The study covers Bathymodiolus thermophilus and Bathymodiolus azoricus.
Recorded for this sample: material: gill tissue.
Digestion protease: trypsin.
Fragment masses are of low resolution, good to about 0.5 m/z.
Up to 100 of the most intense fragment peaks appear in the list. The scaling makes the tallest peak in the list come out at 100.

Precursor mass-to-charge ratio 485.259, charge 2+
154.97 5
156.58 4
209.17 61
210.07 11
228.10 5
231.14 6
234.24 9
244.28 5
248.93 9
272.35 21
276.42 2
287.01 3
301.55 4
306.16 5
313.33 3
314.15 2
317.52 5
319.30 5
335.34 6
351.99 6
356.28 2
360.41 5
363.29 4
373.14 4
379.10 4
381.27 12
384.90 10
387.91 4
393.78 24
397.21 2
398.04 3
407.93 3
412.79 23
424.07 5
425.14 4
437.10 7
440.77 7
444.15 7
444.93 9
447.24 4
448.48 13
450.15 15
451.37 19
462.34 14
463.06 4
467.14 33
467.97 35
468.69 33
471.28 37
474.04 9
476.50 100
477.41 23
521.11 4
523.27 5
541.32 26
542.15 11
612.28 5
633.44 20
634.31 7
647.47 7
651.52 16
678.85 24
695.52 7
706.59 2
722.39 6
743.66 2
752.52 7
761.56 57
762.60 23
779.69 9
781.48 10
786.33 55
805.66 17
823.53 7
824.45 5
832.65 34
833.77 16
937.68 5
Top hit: HANSLQATK (99%)
Mods: none | Molecular formula: C40H68N14O14 | Share of listed intensity explained: 38% | Bond coverage: 7 of 8 | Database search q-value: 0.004
Peak identities: 476.50 is precursor-H2O++ | 209.17 is b2+ | 761.56 is y7+ | 832.65 is y8+ | 762.60 is y7+ isotope | 633.44 is b6-H2O+ | 805.66 is b8-H2O+ | 651.52 is b6+ | 833.77 is y8+ isotope | 381.27 is y7++ | 647.47 is y6+ | 823.53 is b8+ | 722.39 is b7+ | 306.16 is b3-NH3+ | 319.30 is y3+ | 523.27 is b5+ | 743.66 is y7-H2O+